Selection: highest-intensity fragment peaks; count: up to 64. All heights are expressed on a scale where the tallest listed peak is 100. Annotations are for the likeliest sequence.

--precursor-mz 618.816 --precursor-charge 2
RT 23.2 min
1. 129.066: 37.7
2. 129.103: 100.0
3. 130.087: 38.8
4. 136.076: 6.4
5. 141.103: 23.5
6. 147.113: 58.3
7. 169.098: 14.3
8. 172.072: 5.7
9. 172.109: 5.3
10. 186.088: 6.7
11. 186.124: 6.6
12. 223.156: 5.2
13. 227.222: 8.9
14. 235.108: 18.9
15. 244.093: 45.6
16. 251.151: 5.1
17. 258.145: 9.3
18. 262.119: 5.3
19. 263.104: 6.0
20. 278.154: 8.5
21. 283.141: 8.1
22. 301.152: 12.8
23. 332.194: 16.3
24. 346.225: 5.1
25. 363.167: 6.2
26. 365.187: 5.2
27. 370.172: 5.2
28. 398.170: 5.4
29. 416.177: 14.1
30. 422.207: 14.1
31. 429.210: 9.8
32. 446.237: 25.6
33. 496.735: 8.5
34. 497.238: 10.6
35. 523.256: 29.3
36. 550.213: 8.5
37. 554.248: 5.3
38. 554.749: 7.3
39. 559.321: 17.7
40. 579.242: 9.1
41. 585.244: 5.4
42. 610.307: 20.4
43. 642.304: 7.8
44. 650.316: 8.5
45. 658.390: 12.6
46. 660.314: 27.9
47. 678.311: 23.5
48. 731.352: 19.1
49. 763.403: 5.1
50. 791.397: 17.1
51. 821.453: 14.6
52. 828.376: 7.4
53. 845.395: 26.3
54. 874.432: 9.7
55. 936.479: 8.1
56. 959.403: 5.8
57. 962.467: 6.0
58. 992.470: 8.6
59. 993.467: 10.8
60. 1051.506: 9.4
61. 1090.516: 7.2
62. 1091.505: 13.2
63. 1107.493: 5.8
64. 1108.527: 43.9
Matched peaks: y1-H2O (129.103), y1 (147.113), y10 (1108.527), y1-NH3 (130.087), y4 (446.237), b6 (678.311), p-NH3++ (610.307), y5 (559.321), b7 (791.397), y3 (332.194), y7 (821.453), b2-NH3 (169.098), b4 (416.177), y10-NH3 (1091.505), b3 (301.152), y6 (658.390), y4-NH3 (429.210), y9 (1051.506), y2-NH3 (258.145), b5 (579.242), a6 (650.316), y8 (936.479), b3-H2O (283.141), b10 (1090.516), GQ internal (186.088), b2 (186.124), Y immonium (136.076), b9 (962.467), NG internal (172.072), b4-H2O (398.170), a7 (763.403)
Likeliest peptide: KGDDYVINGQK - 0.99
Modified residues: none
Formula: C53H85N15O19
Monoisotopic mass: 1235.6146 Da
Intensity explained: 58%
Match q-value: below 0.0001
From protein: Medium-chain specific acyl-CoA dehydrogenase, mitochondrial (acadm, A2CG95)
Organism: Danio rerio
Observed mass: 1235.617 Da
Residues whose order the peaks leave open: none
Another precursor seems to contribute: GADFNAHTGSMK, 2+, precursor 618.28. Ions: b2 (129.066), b3 (244.093), y2 (278.154), y3 (365.187), y4 (422.207), y5 (523.256), y6 (660.314), y7 (731.352), y8 (845.395), y9 (992.470), y10 (1107.493)

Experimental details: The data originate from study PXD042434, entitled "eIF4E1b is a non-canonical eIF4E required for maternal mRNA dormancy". The sample under study is from Danio rerio. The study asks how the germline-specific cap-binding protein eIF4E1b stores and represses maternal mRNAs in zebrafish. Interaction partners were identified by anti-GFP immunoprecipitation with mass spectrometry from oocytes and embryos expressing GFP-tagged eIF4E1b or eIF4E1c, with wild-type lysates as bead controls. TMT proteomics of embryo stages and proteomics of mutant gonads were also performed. The proteins underwent trypsin digestion. The spectra were recorded with HCD fragmentation.